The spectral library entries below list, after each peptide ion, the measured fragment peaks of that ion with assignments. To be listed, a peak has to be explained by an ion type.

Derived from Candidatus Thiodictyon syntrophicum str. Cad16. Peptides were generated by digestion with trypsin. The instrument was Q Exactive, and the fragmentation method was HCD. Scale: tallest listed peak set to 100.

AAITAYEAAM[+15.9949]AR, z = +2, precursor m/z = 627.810
158.092 20 y1-NH3
175.119 23 y1
215.138 16 internal IT
246.155 23 y2
357.212 28 b4
464.225 25 y4
471.266 25 y5-CH4SO
535.265 77 y5
600.310 33 y6-CH4SO
763.372 100 y7-CH4SO
827.374 99 y7
834.409 81 y8-CH4SO
898.408 76 y8
935.457 92 y9-CH4SO
999.461 77 y9
Assignment confidence: high

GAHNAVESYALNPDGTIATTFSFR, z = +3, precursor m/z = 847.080
120.081 5 immonium F
136.076 35 immonium Y
175.119 6 y1
185.092 5 internal PD-CO
185.129 6 internal AL
213.087 11 internal PD
228.134 9 internal LN
252.108 5 internal HN
266.125 5 b3
270.108 8 internal PDG
371.155 14 internal PDGT
409.217 6 y3
451.207 10 b5
550.274 32 b6
656.830 29 y12 2+
657.334 30 y5
679.318 14 b7
748.337 10 b8-H2O
758.383 48 y6
766.348 30 b8
829.422 100 y7
911.398 9 b9-H2O
929.411 29 b9
942.504 46 y8
1000.447 66 b10
1100.574 57 y10
1113.536 32 b11
1215.598 23 y11
1227.573 29 b12
1294.636 22 y12-H2O
1312.650 96 y12
Assignment confidence: high

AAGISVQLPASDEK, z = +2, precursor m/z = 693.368
129.102 2 y1-H2O
143.081 14 b2
143.118 27 internal GI-CO
147.113 3 y1
159.077 3 internal AS
171.112 3 internal GI
200.103 36 b3
214.154 4 internal QL-CO
242.149 3 internal QL
258.144 18 y2-H2O
276.155 13 y2
285.191 43 a4
313.186 7 b4
315.165 12 internal SVQ
339.202 3 internal QLP
371.156 15 internal PASD
391.181 4 y3
410.239 6 internal QLPA
478.213 7 y4
500.197 3 internal PASDE
627.350 5 b7
628.292 14 y6-H2O
646.304 100 y6
759.387 31 y7
869.440 4 y8-H2O
870.423 31 y8-NH3
887.445 25 y8
986.519 22 y9
1073.547 74 y10
1243.647 4 y12
Assignment confidence: high